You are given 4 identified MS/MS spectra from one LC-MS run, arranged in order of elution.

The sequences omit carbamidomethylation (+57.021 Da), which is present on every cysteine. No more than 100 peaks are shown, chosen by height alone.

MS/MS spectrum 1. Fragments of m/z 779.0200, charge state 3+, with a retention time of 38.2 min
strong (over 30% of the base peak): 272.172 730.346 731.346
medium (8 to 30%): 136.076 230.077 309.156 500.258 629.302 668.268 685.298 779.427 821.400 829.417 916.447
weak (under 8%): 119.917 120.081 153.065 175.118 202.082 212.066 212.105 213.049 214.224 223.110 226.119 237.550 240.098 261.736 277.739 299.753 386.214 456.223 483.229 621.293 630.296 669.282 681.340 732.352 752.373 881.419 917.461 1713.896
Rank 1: DNPPNFPQASYSTSVTENNPR
Estimated confidence: confident, 99%
Peak labels: 120.081 [F immonium], 136.076 [Y immonium], 175.118 [y1], 202.082 [a2], 212.066 [b2-H2O], 212.105 [internal NP], 213.049 [b2-NH3], 226.119 [internal PQ], 230.077 [b2], 272.172 [y2], 309.156 [internal NPP], 386.214 [y3], 456.223 [internal PPNF], 483.229 [y4-NH3], 500.258 [y4], 629.302 [y5], 668.268 [b6-NH3], 681.340 [internal PPNFPQ], 685.298 [b6], 730.346 [y6], 731.346 [y6 M+1], 732.352 [y6 M+2], 829.417 [y7], 916.447 [y8]

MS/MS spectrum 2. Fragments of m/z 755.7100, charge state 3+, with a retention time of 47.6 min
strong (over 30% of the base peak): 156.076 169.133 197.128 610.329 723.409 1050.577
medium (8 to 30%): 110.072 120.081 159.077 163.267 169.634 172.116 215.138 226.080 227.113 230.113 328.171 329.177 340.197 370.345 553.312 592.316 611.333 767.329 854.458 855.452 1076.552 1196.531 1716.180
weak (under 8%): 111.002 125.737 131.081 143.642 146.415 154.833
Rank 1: ELANHFQSEGTPVMIGGGVLAH via the M+1 peak
Estimated confidence: probable, 90%
Peak labels: 110.072 [H immonium], 120.081 [F immonium], 131.081 [internal GT-CO], 156.076 [y1], 159.077 [internal GT], 169.133 [internal PV-CO], 197.128 [internal PV], 215.138 [a2], 227.113 [y2], 340.197 [y3], 553.312 [y6], 610.329 [y7], 611.333 [y7 M+1], 723.409 [y8], 854.458 [y9], 1050.577 [y11], 1196.531 [b11-H2O]

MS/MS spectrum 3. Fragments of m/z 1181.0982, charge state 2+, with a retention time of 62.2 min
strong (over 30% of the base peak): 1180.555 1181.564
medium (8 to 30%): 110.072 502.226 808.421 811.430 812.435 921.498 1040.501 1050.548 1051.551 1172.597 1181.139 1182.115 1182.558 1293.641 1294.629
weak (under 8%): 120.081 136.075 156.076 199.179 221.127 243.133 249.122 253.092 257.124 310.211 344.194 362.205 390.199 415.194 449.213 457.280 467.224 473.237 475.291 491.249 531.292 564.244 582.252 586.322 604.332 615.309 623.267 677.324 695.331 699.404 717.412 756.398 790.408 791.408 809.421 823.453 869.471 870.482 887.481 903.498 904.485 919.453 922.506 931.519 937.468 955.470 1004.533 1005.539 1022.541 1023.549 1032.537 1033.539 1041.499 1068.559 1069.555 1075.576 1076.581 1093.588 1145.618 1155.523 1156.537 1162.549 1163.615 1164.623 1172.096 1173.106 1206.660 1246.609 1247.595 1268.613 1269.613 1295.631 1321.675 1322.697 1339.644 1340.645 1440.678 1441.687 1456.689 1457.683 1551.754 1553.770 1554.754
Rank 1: ETVHDLLLTALDGGDPVLSGTTH
Estimated confidence: confident, 99%
Peak labels: 110.072 [H immonium], 156.076 [y1], 253.092 [internal HD], 257.124 [y2], 310.211 [internal PVL], 415.194 [y4], 449.213 [b4-H2O], 467.224 [b4], 502.226 [y5], 564.244 [b5-H2O], 582.252 [b5], 615.309 [y6], 677.324 [b6-H2O], 695.331 [b6], 790.408 [b7-H2O], 791.408 [b7-H2O M+1], 808.421 [b7], 809.421 [b7 M+1], 811.430 [y8], 812.435 [y8 M+1], 903.498 [b8-H2O], 921.498 [b8], 922.506 [b8 M+1], 1004.533 [b9-H2O], 1005.539 [b9-H2O M+1], 1022.541 [b9], 1023.549 [b9 M+1], 1040.501 [y11], 1041.499 [y11 M+1], 1075.576 [b10-H2O], 1076.581 [b10-H2O M+1], 1093.588 [b10], 1155.523 [y12], 1172.096 [precursor-H2O^2], 1172.597 [precursor-H2O^2 M+1], 1173.106 [precursor-H2O^2 M+2], 1206.660 [b11], 1268.613 [y13], 1269.613 [y13 M+1], 1321.675 [b12], 1339.644 [y14], 1340.645 [y14 M+1], 1440.678 [y15], 1441.687 [y15 M+1], 1553.770 [y16]

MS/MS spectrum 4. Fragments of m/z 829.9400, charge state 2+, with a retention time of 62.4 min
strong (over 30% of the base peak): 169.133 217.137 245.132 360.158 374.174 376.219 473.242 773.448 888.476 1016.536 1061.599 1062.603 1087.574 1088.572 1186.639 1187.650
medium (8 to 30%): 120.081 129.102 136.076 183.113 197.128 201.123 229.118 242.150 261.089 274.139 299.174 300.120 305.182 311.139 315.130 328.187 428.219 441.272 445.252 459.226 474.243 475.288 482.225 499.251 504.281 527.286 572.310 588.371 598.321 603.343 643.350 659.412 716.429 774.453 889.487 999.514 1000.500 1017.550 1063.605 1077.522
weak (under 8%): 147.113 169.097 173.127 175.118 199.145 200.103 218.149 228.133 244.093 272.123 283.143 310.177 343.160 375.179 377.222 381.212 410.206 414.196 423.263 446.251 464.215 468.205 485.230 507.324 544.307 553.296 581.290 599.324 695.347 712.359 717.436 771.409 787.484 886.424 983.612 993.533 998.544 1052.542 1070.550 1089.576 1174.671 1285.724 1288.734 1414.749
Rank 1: LMEVVAQDGGALVASAK
Estimated confidence: confident, 99%
Peak labels: 129.102 [y1-H2O], 147.113 [y1], 199.145 [internal VV], 200.103 [internal AQ], 201.123 [y2-NH3], 217.137 [a2], 218.149 [y2], 229.118 [internal EV], 242.150 [internal GAL], 244.093 [internal QD], 245.132 [b2], 261.089 [internal ME], 305.182 [y3], 310.177 [internal EVV-H2O], 315.130 [internal AQD], 328.187 [internal EVV], 360.158 [internal MEV], 374.174 [b3], 375.179 [b3 M+1], 376.219 [y4], 377.222 [y4 M+1], 414.196 [internal VAQD], 459.226 [internal MEVV], 473.242 [b4], 474.243 [b4 M+1], 475.288 [y5], 572.310 [b5], 588.371 [y6], 643.350 [b6], 659.412 [y7], 716.429 [y8], 717.436 [y8 M+1], 771.409 [b7], 773.448 [y9], 774.453 [y9 M+1], 888.476 [y10], 889.487 [y10 M+1], 999.514 [y11-NH3], 1016.536 [y11], 1070.550 [y12-NH3], 1087.574 [y12], 1088.572 [y12 M+1], 1089.576 [y12 M+2], 1186.639 [y13], 1187.650 [y13 M+1], 1414.749 [y15]

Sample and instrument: organism=Homo sapiens. Fragmented by HCD.